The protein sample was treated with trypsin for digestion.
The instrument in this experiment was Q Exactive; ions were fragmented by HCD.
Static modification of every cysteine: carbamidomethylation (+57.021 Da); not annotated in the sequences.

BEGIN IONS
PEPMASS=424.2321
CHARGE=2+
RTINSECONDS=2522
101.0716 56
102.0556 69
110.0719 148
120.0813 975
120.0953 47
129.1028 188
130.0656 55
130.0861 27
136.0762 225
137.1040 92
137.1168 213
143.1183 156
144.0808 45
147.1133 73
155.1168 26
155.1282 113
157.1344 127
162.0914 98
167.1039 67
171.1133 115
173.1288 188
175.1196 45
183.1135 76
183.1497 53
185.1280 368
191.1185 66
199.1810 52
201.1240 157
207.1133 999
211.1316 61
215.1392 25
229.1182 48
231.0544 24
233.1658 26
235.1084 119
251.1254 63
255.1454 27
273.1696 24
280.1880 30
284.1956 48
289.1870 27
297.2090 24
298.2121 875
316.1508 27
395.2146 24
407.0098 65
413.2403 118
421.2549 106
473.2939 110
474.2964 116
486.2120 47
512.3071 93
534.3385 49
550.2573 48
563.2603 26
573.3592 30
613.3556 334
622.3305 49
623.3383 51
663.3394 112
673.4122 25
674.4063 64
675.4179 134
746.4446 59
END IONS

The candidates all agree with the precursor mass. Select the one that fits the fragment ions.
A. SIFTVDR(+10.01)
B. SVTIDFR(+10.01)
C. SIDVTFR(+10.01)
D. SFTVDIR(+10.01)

The answer is D. Count the b and y ions that match: 3 for A, 2 for B, 4 for C and 8 for D.

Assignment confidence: fairly confident
What each peak is: {"immonium F": 120.0813, "TV-28 internal": 173.1288, "TV-18 internal": 183.1135, "y1": 185.1280, "TV internal": 201.1240, "a2": 207.1133, "DI internal": 229.1182, "b2": 235.1084, "y2": 298.2121, "TVD internal": 316.1508, "y3": 413.2403, "y4": 512.3071, "b5": 550.2573, "y5": 613.3556, "b6": 663.3394}